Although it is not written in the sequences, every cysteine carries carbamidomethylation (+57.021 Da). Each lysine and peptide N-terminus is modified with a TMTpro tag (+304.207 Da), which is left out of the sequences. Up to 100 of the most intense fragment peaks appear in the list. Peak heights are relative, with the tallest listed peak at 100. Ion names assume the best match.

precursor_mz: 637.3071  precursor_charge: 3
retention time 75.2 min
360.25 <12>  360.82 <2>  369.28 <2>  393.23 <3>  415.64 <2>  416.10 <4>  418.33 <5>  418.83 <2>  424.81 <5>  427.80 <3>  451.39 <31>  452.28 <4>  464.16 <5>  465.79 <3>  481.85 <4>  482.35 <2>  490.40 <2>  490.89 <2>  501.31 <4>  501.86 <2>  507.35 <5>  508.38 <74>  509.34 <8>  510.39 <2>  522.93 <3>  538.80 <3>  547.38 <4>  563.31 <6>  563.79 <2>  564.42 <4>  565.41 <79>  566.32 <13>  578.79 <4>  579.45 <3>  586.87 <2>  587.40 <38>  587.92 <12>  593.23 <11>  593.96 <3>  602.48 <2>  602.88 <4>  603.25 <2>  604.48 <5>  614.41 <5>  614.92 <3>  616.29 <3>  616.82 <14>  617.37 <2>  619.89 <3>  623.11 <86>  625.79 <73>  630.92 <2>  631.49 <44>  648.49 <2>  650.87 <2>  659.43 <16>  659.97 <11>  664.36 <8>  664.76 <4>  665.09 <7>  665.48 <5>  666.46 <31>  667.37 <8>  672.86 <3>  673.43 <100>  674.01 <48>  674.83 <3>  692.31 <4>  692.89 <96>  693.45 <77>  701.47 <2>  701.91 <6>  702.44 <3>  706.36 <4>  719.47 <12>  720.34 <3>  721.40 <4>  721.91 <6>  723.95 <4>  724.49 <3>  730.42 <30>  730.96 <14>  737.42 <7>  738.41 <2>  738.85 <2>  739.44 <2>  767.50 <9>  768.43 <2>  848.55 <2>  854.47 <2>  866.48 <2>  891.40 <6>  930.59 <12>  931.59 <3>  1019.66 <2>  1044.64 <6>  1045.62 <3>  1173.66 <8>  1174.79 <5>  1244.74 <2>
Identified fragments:
mz,ion
464.16,y3
593.23,y4
706.36,y5
891.40,y7
563.31,y9^2
659.43,b9^2
767.50,b4-H2O
854.47,b5-H2O
631.49,p-H2O^3
768.43,b4-H2O+i
ID: VM(ox)FSSFGQIEECR
Match probability: 0.90
Modifications: oxidation on M2 | Molecular formula: C76[13C]7H129N19[15N]2O26S2 | Explained intensity: 9% | Cleavages seen: 5 of 12 | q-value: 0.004 | Source protein: CUGBP Elav-like family member 1 (CELF1, Q92879) | Observed mass: 1908.899 Da | Order not shown by the fragments: V1-S4, S5-F6, G7-Q8, E11-R13

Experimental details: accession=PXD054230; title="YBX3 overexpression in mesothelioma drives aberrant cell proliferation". The sample comes from Homo sapiens. Sample conditions: material: cultured cells; extract: OOPS interface (RNA-bound proteins); mixed conditions: mesothelioma patient-derived cell lines 7T, 8T, 13T and healthy primary control cells. The protein sample was treated with trypsin for digestion. Peptides were fragmented with CID and the spectra were recorded on Orbitrap Fusion Lumos. Fragments were measured at unit resolution, so match them within 0.5 m/z.